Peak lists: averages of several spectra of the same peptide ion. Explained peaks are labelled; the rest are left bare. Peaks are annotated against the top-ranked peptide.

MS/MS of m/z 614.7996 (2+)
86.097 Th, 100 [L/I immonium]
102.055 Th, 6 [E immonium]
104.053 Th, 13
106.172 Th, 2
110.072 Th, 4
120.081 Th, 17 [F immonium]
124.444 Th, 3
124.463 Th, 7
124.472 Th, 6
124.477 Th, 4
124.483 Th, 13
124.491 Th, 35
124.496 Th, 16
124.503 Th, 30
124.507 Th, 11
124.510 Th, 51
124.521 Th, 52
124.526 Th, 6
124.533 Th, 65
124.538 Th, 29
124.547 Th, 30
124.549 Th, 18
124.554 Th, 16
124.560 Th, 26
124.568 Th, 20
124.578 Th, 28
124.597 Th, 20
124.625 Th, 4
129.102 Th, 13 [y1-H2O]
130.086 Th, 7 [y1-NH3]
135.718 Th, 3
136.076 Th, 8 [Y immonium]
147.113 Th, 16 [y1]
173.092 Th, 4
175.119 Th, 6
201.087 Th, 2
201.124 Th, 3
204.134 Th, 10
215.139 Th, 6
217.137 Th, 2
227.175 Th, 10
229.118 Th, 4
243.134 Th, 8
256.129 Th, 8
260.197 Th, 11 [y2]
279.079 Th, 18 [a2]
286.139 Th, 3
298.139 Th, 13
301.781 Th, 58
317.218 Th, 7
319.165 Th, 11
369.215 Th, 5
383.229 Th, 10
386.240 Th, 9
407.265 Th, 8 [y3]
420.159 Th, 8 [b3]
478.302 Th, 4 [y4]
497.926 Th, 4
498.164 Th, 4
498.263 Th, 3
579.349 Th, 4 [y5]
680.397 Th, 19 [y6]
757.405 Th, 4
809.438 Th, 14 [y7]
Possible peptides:
1. C[+39.9949]YLETTAFLK | 0.99
Theoretical neutral mass: 1227.5846 Da; Protein: Uncharacterized N-acetyltransferase YjgM (yjgM, P39337); Location: 124-133; Residues whose order the peaks leave open: C1-L3

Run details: Origin (species): Escherichia coli. Tandem mass spectra were obtained by HCD.